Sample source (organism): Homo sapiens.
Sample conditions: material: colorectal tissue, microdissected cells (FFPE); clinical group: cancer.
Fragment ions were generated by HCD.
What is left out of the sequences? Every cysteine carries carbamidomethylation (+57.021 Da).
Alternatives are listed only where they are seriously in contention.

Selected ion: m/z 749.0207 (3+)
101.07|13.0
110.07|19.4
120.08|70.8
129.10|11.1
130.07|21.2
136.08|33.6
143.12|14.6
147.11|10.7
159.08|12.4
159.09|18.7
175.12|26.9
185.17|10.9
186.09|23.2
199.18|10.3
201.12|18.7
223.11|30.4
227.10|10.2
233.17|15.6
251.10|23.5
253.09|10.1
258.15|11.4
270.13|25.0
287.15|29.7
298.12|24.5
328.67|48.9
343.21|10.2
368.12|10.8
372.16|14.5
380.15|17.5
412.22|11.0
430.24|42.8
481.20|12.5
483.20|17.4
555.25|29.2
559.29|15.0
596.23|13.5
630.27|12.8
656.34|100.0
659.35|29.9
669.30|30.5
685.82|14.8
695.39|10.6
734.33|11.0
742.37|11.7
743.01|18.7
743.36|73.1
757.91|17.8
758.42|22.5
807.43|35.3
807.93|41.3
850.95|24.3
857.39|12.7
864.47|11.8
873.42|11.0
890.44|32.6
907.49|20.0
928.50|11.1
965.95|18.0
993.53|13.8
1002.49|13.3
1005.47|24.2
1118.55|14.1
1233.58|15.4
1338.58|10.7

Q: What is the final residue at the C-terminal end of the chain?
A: Arginine, symbol R.

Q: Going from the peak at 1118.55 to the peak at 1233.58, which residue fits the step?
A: The spacing of 115.03 matches aspartate (D), whose residue mass is 115.03.

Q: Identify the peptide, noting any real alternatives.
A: QWGQFIDHDLDFSPESPAR
Chance of being right: 0.99

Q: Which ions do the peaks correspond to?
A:
175.12,y(1)
343.21,y(3)
430.24,y(4)
559.29,y(5)
656.34,y(6)
328.67,y(6)^2
890.44,y(8)
1005.47,y(9)
1118.55,y(10)
1233.58,y(11)
685.82,y(12)^2
873.42,y(15)^2
965.95,y(17)^2
372.16,b(3)
734.33,y(13)-H2O^2
298.12,b(2)-NH3
483.20,b(4)-NH3
630.27,b(5)-NH3
742.37,b(6)-H2O
857.39,b(7)-H2O
555.25,b(9)-H2O^2
1338.58,b(11)-NH3
669.30,b(11)-H2O^2
101.07,a(1)
287.15,a(2)
743.01,parent-H2O^3
186.09,int. GQ
227.10,int. PE
253.09,int. DH
368.12,int. DHD
481.20,int. IDHD
110.07,imm. H
120.08,imm. F
159.09,imm. W